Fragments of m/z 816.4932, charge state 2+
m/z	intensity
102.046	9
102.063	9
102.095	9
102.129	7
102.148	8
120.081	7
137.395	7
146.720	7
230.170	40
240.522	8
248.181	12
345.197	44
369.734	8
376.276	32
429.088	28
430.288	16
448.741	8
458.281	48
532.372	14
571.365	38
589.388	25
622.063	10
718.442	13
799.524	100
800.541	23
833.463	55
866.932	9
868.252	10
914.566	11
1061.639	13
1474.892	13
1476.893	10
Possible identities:
#1 (tmt)-DLLFDPLGGVK(tmt), 99%
Molecular formula: C71[13C]8H128N14[15N]2O20 | Theoretical neutral mass: 1630.9700 Da | Share of listed intensity explained: 68% | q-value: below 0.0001 | Source protein: Zinc finger CCCH-type containing 7B (Zc3h7b, A0ABK0L6W0) | Location: 534-544
Peak annotations:
mz,ion
799.524,y(6)
833.463,b(5)
458.281,b(2)
345.197,b(1)
230.170,cleaved tag
571.365,b(3)
376.276,y(1)
589.388,y(4)
430.288,a(2)
532.372,y(3)
718.442,b(4)
914.566,y(7)
120.081,imm F

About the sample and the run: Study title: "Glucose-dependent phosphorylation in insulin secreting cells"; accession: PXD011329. Derived from Rattus norvegicus. Sample conditions: strain: INS-1E; material: cell lysate; medium: Krebs-Ringer bicarbonate HEPES buffer; multiplexed conditions: high glucose 16.7 mM and low glucose 2.5 mM at 5, 30 and 60 min. Protein cleavage by trypsin. Measurements were performed with LTQ Orbitrap Elite as the instrument.